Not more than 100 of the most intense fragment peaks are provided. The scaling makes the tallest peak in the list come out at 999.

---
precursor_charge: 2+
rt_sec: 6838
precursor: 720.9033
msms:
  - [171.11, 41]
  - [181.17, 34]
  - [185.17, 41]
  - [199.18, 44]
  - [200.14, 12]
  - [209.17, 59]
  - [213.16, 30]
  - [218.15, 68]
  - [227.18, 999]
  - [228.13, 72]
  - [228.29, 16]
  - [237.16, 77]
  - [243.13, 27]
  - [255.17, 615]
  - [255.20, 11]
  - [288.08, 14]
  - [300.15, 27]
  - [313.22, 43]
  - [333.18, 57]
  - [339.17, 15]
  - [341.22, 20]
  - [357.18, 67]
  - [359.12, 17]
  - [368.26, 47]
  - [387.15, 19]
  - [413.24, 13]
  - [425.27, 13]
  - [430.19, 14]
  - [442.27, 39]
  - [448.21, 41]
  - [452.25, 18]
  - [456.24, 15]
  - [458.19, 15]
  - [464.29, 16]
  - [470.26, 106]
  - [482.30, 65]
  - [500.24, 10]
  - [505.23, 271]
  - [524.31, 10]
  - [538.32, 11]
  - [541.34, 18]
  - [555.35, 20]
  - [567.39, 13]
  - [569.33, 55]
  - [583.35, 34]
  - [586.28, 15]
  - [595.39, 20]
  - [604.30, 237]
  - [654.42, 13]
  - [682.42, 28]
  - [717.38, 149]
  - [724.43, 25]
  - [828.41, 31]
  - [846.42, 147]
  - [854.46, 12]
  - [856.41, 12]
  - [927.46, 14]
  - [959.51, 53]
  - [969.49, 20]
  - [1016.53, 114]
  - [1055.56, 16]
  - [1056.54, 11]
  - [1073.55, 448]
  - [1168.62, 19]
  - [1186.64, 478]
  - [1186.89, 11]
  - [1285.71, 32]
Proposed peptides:
  (+42.01)-LVLGGLEIVGDDAK 0.80
  something unlisted 0.20
Neutral mass: 1439.792 Da
Identified fragments:
227.18,a2+
255.17,b2+
1186.64,y12+
1073.55,y11+
505.23,y5+
604.30,y6+
717.38,y7+
846.42,y8+
1016.53,y10+
237.16,b2-H2O+
228.13,int LGG
218.15,y2+
357.18,int GGLE
482.30,b5+
333.18,y3+
959.51,y9+
368.26,b3+
171.11,int LG
448.21,y4+
185.17,int VL-CO
1285.71,y13+
828.41,y8-H2O+
213.16,int VL
243.13,int LE
300.15,int GLE
724.43,b7+
595.39,b6+
341.22,int LGGL
1168.62,y12-H2O+
387.15,int VGDD
359.12,int GDDA
464.29,b5-H2O+
586.28,y6-H2O+
288.08,int GDD
430.19,y4-H2O+
567.39,a6+
413.24,int GLEI
200.14,y2-H2O+

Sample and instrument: In terms of species, the sample is from Bombyx mori. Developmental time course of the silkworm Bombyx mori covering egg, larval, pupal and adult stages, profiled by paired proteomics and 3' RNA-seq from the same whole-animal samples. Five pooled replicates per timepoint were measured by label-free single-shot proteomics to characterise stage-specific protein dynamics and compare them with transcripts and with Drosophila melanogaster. Conditions of this sample: material: whole animal; time: pupa, day 3 post-pupation; stage: pupa. Enzymatic digestion was performed using trypsin. Recorded with HCD fragmentation (instrument: Orbitrap Exploris 480).